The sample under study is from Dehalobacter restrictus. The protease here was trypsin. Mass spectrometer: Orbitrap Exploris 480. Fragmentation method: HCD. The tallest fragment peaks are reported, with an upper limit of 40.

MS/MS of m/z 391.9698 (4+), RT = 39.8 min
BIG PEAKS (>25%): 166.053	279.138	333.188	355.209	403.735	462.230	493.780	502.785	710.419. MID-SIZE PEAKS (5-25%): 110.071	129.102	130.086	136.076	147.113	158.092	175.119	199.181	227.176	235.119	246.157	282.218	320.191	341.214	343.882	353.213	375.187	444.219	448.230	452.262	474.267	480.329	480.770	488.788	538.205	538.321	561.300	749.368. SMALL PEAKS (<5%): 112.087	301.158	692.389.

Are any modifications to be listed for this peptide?
The answer is no.

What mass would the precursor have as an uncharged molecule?
Take the m/z, subtract 1.00728, multiply what remains by 4, and you get 1563.850 Da.

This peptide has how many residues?
Its length is 14 residues.

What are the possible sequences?
RLRPGEPPTVESAR
P(correct): 99%

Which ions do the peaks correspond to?
175.119 -> y1; 246.157 -> y2; 333.188 -> y3; 462.230 -> y4; 561.300 -> y5; 355.209 -> b6 2+; 403.735 -> b7 2+; 452.262 -> b8 2+; 502.785 -> b9 2+; 158.092 -> y1-NH3; 444.219 -> y4-H2O; 692.389 -> b6-NH3; 493.780 -> b9-H2O 2+; 112.087 -> immonium R-NH3

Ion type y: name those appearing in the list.
y1, y2, y3, y4 and y5.

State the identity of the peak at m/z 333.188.
At m/z 333.188: y3, corresponding to the last 3 residues (SAR), charge 1+.

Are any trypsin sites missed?
After R1; 1 in total.